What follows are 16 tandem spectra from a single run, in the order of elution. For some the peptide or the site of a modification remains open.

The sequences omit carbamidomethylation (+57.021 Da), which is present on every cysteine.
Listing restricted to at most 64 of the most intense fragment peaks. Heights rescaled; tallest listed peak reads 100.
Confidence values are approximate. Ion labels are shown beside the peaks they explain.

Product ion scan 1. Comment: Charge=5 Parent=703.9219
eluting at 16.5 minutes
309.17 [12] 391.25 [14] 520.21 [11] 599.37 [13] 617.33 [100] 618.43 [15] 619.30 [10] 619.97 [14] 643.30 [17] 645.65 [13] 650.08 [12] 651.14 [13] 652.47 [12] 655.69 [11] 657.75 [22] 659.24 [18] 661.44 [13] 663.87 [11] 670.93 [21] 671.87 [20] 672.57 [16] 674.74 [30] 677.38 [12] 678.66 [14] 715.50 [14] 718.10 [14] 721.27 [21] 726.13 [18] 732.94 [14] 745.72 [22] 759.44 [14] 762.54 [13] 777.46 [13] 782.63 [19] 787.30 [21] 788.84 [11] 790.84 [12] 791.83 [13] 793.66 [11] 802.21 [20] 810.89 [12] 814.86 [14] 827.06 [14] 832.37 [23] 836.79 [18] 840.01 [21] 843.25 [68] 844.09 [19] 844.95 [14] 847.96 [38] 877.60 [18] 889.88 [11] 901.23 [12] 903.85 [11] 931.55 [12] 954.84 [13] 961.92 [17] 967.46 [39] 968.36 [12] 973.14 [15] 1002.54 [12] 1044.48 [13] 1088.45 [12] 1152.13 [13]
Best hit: unidentified

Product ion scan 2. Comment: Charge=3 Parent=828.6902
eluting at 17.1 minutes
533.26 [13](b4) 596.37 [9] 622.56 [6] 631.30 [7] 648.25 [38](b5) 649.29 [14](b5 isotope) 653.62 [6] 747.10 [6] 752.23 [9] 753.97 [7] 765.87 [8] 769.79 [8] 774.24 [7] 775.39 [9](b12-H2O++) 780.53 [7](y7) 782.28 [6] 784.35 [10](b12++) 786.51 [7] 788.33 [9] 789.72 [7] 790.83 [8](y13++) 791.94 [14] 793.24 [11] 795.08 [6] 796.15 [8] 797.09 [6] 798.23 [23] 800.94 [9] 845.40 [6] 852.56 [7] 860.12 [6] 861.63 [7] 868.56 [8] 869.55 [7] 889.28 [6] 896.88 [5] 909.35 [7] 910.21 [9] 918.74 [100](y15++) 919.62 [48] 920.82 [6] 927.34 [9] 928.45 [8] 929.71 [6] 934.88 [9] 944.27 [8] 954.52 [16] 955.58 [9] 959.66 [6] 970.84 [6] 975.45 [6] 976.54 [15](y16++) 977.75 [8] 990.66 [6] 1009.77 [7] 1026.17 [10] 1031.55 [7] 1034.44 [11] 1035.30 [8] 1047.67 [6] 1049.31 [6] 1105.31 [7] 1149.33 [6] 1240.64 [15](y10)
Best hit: RCTDDVR[+0.9840]PQDCYHGAGEQYR
Estimated confidence: very low
Close rivals: RCTDDVRPQDCYHGAGEQYR via the M+1 peak (very low); RCTDDVRPQ[+0.9840]DCYHGAGEQYR (very low)

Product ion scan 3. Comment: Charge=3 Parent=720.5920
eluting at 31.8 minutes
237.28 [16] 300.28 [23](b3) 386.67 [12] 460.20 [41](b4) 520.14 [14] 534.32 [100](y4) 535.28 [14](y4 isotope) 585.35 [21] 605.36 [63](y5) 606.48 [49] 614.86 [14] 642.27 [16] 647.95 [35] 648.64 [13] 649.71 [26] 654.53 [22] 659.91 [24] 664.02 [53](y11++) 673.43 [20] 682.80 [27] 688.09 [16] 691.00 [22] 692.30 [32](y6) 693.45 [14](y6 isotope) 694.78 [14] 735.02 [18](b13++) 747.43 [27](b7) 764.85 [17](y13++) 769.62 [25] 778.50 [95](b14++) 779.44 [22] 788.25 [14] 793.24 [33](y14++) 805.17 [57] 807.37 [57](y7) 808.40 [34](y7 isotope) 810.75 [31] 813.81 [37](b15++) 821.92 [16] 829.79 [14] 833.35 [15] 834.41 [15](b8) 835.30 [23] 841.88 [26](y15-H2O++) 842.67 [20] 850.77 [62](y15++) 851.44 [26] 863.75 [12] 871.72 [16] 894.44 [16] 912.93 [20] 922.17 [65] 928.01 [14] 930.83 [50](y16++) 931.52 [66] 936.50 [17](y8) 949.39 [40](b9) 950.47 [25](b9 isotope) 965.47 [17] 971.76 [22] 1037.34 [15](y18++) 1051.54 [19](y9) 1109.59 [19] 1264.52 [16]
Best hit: SLVCN[+0.9840]GDSDCDEDSADEDR
Estimated confidence: very high
Mods: deamidation on N5
Intensity explained: 51%
Bond coverage: 14 of 18
Source protein: Complement component C7 (C7, P10643)
Location: 100-118

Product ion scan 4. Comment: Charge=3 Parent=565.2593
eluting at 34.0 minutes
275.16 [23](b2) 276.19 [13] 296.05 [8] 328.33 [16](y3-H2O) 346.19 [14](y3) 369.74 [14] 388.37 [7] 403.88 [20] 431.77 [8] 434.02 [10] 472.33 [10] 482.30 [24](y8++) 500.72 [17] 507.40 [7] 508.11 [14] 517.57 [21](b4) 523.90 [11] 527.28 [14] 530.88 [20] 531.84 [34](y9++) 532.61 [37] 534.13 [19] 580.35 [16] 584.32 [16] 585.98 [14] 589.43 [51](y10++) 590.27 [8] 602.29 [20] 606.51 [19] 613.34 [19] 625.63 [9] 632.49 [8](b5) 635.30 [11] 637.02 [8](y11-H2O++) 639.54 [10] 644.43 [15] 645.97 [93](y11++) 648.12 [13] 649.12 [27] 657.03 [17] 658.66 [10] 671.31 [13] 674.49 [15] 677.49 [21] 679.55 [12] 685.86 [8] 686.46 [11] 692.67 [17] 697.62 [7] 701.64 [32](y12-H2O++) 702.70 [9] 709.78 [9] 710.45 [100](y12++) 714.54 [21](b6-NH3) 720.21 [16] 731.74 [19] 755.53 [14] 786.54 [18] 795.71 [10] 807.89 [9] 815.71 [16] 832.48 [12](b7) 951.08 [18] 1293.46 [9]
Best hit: NCELDVTCN[+0.9840]IKNGR
Estimated confidence: moderate
Close rivals: NCELDVTCNIKN[+0.9840]GR (very low)
The doubt is over which residue is modified.
Source protein: Coagulation factor IX (F9, P00740)
Location: 127-140

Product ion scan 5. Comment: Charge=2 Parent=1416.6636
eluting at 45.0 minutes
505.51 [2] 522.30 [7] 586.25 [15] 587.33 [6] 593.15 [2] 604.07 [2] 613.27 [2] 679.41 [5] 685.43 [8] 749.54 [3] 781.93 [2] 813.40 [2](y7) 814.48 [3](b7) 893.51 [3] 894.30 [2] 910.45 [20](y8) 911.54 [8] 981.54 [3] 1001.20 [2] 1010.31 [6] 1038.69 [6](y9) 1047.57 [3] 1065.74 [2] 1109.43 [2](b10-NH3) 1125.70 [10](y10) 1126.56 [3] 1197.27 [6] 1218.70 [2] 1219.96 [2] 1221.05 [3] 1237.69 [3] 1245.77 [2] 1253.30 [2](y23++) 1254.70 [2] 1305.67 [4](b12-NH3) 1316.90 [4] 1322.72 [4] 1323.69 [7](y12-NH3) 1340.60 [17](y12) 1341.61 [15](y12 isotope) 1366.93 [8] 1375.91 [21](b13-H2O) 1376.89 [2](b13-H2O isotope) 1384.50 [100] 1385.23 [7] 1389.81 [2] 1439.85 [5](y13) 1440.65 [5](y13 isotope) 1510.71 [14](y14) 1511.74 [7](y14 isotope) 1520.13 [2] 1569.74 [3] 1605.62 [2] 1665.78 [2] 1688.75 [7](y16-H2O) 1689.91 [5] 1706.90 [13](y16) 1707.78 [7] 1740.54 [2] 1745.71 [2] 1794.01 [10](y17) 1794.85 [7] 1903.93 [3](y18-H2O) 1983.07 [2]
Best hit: QAQQMVQPQSPVAVSQSKPGCYDNGK
Estimated confidence: high
Mods: only the fixed ones
Intensity explained: 39%
Bond coverage: 11 of 25
Source protein: Fibronectin (FN1, P02751)
Location: 32-57

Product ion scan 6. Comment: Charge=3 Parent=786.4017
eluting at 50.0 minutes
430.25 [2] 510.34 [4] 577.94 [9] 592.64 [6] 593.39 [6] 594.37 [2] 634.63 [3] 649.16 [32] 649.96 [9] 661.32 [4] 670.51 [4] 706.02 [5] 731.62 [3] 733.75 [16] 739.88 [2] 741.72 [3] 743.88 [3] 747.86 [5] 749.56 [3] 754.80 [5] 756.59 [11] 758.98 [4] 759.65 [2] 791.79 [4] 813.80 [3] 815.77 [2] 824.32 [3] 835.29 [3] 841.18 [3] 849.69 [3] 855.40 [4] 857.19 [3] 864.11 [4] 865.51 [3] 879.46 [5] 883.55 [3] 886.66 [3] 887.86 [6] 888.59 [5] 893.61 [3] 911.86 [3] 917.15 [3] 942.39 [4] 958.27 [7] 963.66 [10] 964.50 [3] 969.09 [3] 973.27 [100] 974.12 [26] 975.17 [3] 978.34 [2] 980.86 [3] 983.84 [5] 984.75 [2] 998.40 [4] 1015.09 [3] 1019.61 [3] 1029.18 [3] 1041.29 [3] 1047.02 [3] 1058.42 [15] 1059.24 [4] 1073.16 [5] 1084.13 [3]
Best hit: no peptide assigned

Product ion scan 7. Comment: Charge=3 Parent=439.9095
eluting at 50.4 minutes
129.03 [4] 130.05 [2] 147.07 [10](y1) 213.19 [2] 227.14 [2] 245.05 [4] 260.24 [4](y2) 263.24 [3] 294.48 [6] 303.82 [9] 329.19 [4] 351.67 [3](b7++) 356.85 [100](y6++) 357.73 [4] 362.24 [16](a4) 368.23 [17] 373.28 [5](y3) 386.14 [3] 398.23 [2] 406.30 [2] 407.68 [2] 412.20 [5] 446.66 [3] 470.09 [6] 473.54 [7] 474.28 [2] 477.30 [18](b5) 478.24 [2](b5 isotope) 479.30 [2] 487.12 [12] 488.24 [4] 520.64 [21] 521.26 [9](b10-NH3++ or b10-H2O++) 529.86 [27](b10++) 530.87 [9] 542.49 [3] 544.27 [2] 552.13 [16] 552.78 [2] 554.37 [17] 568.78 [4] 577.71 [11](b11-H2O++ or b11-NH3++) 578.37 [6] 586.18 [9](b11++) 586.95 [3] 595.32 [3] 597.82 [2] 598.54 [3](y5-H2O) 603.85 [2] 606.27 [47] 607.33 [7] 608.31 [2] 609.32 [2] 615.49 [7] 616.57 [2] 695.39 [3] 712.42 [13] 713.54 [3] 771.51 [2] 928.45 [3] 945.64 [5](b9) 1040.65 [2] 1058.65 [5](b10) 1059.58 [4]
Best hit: SSQSSQPSRLLK
Estimated confidence: very high
Mods: none
Intensity explained: 44%
Bond coverage: 6 of 11
Source protein: Zinc finger MYM-type protein 6 (ZMYM6, O95789)
Location: 676-687
Cleavage: one end was not made by the enzyme

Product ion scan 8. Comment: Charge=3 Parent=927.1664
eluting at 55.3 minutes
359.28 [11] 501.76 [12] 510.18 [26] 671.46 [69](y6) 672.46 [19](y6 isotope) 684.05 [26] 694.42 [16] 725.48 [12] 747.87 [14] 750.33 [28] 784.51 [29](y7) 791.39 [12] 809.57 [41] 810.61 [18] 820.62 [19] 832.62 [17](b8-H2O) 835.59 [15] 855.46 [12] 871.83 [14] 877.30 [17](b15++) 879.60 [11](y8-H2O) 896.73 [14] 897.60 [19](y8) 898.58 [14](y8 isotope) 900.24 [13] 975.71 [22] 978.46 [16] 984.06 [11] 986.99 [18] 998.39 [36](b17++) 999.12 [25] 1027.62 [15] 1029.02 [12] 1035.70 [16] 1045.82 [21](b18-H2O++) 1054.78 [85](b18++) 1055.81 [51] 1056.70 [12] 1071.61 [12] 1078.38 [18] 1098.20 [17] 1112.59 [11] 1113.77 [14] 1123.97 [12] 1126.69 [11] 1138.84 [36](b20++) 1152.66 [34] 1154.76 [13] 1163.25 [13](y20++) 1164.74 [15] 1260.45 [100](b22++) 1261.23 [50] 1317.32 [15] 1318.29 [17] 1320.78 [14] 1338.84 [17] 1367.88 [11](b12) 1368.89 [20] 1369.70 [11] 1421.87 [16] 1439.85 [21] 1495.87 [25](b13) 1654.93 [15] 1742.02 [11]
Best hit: ALRLPPTTTCQQQKEELLPAQDIK via the M+1 peak
Estimated confidence: low

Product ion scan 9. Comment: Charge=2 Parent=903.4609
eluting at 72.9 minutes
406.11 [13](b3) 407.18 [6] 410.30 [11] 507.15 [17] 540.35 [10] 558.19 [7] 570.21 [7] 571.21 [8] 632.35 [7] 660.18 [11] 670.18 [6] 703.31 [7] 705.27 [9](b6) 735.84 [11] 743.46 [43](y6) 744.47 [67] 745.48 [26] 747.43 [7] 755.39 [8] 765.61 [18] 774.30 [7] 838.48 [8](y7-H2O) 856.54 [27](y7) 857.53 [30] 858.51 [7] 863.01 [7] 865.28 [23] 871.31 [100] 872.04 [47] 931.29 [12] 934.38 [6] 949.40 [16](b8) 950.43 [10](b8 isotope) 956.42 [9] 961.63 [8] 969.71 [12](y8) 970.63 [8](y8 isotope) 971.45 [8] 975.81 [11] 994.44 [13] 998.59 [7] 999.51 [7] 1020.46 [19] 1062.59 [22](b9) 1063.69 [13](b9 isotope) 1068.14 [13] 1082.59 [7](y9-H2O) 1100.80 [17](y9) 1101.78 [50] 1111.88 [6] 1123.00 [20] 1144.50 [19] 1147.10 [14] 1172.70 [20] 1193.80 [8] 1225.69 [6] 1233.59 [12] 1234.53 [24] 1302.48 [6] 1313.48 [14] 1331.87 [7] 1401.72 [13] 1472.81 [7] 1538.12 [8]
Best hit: M[+15.9949]EEVEAMLLPETLKR via the M+1 peak
Estimated confidence: low
Close rivals: M[+15.9949]EEVEAMLLPETLKR[+0.9840] (very low)
Either deamidation, or the instrument picked a heavier isotope.

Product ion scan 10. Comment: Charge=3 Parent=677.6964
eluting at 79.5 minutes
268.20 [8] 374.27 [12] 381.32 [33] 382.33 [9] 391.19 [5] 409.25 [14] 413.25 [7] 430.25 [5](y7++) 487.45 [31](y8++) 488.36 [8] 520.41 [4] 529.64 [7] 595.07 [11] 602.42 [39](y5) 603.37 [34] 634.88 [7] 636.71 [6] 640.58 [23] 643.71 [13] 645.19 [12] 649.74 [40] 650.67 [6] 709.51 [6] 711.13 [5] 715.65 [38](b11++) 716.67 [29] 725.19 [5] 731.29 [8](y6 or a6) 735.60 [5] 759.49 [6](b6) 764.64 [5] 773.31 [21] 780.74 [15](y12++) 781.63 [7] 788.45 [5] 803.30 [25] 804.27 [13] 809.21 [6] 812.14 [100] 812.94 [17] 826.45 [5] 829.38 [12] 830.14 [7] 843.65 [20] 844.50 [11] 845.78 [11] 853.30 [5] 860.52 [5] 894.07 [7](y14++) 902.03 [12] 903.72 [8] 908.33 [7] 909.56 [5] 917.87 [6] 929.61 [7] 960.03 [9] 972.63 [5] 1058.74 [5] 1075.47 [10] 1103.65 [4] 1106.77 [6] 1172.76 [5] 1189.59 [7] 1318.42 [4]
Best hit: [+27.9949]-SEILCQWLNKELKVSR
Estimated confidence: very low

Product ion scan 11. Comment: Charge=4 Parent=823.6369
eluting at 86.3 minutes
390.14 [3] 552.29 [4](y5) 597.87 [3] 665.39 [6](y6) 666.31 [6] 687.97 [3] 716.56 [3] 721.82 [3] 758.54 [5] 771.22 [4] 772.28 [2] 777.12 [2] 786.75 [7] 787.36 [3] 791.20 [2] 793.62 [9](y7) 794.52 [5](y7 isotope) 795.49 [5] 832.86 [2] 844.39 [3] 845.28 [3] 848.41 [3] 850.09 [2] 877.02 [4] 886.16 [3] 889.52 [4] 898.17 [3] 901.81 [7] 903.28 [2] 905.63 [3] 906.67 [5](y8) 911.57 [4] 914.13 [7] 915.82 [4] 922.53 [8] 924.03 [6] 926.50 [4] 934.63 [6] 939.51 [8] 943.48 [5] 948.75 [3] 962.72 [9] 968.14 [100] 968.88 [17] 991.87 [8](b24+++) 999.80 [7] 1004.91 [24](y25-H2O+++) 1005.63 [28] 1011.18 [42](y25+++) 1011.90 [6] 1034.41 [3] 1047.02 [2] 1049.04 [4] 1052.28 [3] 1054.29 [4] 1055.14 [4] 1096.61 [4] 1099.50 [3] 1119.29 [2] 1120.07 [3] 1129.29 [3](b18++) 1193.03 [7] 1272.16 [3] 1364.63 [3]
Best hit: FLEPFDIDDHQQVHCPYDQLQIYANGK via the M+1 peak
Estimated confidence: high
Mods: only the fixed ones
Intensity explained: 23%
Bond coverage: 7 of 26
Source protein: Complement C1r subcomponent (C1R, P00736)
Location: 236-262

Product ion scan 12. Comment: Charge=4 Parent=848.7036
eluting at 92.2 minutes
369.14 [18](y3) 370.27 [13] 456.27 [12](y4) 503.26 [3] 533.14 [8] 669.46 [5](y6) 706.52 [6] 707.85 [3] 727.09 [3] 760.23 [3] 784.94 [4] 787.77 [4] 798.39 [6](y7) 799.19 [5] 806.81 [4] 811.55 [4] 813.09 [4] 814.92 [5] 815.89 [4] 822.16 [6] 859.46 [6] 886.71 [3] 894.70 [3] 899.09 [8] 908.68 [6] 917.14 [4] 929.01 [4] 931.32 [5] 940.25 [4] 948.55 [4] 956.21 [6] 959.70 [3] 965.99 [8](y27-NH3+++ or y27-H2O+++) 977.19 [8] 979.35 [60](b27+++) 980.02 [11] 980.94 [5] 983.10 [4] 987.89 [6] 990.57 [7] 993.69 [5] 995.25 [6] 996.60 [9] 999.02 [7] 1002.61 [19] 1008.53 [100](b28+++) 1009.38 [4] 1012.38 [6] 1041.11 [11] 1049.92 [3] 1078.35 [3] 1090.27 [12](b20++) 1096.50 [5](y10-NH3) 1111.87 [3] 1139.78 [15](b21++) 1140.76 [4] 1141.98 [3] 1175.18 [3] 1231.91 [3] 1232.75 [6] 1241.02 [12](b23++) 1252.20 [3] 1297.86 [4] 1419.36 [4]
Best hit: YEVSVYALKDTLTSRPAQGVVTTLENVSPPR via the M+1 peak
Estimated confidence: low
Close rivals: YEVSVYALKDTLTSRPAQ[+0.9840]GVVTTLENVSPPR (very low)
Either deamidation, or the instrument picked a heavier isotope.

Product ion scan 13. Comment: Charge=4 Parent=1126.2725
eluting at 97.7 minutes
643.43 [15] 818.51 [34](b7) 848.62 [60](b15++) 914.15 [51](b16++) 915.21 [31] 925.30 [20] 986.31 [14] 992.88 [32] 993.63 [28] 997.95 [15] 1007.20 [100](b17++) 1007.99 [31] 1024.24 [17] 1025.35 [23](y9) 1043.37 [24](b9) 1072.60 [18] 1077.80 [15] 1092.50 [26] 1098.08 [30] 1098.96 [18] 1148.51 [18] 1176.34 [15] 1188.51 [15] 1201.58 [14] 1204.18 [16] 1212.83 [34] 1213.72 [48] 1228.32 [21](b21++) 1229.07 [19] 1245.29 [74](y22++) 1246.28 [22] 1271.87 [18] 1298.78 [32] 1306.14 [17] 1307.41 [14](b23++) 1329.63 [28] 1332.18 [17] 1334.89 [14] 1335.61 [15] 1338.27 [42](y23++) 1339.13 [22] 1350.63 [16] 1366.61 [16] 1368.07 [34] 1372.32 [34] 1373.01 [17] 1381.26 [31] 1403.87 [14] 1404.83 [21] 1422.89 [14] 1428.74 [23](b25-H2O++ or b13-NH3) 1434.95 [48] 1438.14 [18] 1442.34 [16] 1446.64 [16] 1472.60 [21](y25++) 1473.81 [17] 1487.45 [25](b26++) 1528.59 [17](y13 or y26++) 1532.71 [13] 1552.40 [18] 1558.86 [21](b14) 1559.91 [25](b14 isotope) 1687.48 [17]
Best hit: RDTANLFPQTSLTLHMWPDTEGTFNVECLTTDHYTGGM[+15.9949]K via the M+1 peak
Estimated confidence: high
Mods: oxidation on M38
Intensity explained: 36%
Bond coverage: 10 of 38
Source protein: Ceruloplasmin (CP, P00450)
Location: 672-710

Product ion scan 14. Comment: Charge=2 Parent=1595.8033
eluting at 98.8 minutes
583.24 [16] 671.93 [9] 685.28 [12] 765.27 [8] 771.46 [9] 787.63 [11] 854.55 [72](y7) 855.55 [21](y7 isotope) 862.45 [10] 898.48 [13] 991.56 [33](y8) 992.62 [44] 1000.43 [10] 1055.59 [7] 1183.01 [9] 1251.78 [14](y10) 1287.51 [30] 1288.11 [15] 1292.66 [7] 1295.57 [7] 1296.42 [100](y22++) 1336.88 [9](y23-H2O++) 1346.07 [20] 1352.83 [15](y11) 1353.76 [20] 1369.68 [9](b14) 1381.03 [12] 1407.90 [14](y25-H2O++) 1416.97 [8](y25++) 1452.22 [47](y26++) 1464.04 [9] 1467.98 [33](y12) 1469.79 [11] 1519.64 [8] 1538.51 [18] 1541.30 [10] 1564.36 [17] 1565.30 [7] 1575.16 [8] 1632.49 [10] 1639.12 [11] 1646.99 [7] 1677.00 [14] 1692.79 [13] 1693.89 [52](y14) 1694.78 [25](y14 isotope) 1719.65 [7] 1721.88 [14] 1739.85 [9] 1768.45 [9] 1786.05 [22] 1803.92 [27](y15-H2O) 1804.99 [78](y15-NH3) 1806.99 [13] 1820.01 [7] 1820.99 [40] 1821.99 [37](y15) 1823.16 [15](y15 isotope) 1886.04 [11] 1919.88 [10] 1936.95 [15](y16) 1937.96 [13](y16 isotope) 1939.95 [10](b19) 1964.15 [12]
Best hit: GTEAAAVPEVELSDQPEN[+0.9840]TFLHPIIQIDR
Estimated confidence: moderate

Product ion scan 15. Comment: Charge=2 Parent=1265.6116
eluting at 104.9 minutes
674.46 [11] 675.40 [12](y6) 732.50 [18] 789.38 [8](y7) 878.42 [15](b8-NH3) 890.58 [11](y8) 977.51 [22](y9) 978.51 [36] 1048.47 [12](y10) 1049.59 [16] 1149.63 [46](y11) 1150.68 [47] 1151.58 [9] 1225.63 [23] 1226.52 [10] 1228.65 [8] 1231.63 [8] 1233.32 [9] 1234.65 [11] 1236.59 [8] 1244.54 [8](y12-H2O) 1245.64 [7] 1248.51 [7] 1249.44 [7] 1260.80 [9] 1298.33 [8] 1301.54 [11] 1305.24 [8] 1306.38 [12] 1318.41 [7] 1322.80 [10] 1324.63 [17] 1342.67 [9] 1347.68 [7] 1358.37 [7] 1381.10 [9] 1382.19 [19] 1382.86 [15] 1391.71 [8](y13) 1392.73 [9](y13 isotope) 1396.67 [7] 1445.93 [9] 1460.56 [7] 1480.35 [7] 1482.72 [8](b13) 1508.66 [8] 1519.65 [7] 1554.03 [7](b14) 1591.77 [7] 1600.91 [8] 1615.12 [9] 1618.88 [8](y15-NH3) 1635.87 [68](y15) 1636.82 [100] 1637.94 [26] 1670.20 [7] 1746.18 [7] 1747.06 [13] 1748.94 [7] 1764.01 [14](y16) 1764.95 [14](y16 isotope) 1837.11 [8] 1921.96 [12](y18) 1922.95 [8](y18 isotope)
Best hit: NSLFFSAQPFEITASTNNEGN[+0.9840]LK
Estimated confidence: low
Close rivals: NSLFFSAQPFEITASTNN[+0.9840]EGNLK (very low); NSLFFSAQPFEITASTN[+0.9840]NEGNLK (very low)
The doubt is over which residue is modified.
Source protein: Apolipoprotein B-100 (APOB, P04114)
Location: 3035-3057

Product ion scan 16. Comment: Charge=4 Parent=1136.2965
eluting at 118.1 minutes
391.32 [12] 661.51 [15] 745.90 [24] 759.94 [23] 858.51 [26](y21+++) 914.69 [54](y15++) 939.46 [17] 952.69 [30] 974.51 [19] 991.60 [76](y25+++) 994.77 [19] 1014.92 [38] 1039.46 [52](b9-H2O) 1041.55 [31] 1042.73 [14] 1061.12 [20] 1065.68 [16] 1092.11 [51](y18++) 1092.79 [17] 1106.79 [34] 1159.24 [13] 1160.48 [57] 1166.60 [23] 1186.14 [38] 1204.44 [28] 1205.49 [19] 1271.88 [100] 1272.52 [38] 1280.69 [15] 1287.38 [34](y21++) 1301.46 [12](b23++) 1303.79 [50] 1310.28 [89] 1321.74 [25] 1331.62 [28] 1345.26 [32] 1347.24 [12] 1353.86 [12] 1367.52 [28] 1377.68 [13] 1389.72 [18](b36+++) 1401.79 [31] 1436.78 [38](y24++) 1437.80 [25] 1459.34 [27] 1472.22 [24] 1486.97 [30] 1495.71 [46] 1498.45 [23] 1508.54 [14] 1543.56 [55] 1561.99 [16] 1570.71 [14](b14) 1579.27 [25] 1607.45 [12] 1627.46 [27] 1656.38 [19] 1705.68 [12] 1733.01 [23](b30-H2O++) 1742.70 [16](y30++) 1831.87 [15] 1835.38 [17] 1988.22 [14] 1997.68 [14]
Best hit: QPNCDDPETEEAALVAIDYINQNLPWGYKHTLNQIDEVK via the M+1 peak
Estimated confidence: moderate
Close rivals: QPNCDDPETEEAALVAIDYIN[+0.9840]QNLPWGYKHTLNQIDEVK (very low)
Either deamidation, or the instrument picked a heavier isotope.

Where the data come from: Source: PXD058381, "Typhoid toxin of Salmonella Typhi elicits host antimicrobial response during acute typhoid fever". Organism(s): Homo sapiens. Sample conditions: material: blood plasma, immunodepleted of 14 abundant proteins. The digesting enzyme was trypsin. Mass spectrometer: LTQ Orbitrap Elite. Fragmentation method: CID. Fragment masses are of low resolution, good to about 0.5 m/z.